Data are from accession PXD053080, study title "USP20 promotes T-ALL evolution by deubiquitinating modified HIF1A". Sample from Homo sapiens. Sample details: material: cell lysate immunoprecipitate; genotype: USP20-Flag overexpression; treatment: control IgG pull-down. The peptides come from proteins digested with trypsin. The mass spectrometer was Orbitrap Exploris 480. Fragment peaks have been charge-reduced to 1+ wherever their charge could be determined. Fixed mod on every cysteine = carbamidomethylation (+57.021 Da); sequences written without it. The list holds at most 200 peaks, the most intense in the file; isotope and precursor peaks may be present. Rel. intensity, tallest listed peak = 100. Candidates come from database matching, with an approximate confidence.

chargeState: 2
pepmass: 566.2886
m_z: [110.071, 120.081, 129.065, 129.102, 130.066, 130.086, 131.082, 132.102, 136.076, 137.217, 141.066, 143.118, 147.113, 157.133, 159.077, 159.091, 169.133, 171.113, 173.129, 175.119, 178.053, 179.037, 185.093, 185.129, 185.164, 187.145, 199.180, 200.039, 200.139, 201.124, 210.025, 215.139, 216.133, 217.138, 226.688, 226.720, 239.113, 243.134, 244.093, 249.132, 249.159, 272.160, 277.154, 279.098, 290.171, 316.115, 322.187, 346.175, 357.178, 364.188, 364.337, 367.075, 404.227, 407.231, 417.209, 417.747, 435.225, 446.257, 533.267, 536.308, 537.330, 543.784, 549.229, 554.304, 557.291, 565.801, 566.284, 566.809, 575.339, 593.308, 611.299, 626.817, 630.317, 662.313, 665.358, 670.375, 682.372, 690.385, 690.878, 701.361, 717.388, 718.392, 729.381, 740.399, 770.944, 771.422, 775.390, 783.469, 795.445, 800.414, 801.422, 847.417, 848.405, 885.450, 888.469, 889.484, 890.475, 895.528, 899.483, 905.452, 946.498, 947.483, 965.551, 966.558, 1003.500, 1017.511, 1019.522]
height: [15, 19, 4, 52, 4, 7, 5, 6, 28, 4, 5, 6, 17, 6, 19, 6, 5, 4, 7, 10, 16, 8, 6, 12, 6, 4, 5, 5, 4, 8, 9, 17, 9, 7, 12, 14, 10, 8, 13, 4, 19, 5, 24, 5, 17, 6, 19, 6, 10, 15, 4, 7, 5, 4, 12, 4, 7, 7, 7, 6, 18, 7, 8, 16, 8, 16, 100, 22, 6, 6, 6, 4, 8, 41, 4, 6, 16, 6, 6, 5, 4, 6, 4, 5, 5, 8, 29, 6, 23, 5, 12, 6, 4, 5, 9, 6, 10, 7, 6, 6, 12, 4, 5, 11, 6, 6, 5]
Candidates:
#1 GADLIEEAASR, probability 90%
Modified residues: none
Calculated mass: 1130.5568 Da
Precursor error: +5.2 ppm
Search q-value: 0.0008
Source protein: A-kinase anchor protein 13 (AKAP13, Q12802)
Position in protein: 1244-1254
Organism: Homo sapiens
Assigned peaks:
- y1, 175.119
- y4, 404.227
- y5, 533.267
- y6, 662.313
- y7, 775.390
- y8, 888.469
- y9, 1003.500
- b2, 129.065
- b3, 244.093
- b4, 357.178
- prec-H2O^2+, 557.291
- prec^2+, 566.284